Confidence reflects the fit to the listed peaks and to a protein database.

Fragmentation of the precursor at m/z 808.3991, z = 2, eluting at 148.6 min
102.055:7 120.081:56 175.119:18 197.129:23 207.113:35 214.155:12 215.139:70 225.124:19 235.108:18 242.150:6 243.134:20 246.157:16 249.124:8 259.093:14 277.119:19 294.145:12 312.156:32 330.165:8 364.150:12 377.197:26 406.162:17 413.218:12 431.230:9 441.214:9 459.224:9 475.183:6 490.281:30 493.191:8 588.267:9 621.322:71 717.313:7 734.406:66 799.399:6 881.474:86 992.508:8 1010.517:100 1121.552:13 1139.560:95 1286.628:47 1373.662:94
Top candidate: Q[Deamidated]LSFEEFIMLMAR
Reliability: firm
Modified residues: deamidation on Q1; Elemental formula: C73H114N16O21S2; Theoretical neutral mass: 1614.7786 Da; Error: +3.1 ppm; Protein: Protein S100-A9 (S100A9, P06702); Species: Homo sapiens; Measured neutral mass: 1614.784 Da
Annotated peaks:
ion	m/z
a1	102.055
imm F	120.081
y1	175.119
int(SF-CO)	207.113
a2	215.139
b2-H2O	225.124
int(SF)	235.108
b2	243.134
y2	246.157
int(FE-CO)	249.124
int(EE)	259.093
int(FE)	277.119
b3-H2O	312.156
b3	330.165
int(SFE)	364.150
y3	377.197
int(FEE)	406.162
b4-H2O	459.224
y4	490.281
int(SFEE)	493.191
b5-H2O	588.267
y5	621.322
b6-H2O	717.313
y6	734.406
precursor-H2O++	799.399
y7	881.474
y8-H2O	992.508
y8	1010.517
y9-H2O	1121.552
y9	1139.560
y10	1286.628
y11	1373.662

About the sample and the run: Organism(s): Homo sapiens. The sample: material: stimulated saliva; extract: LysC and trypsin digest; method: nano-LC C18 reversed phase, Q Exactive HF, top12 DDA HCD. Protein digestion was performed with trypsin. Fragmentation: HCD.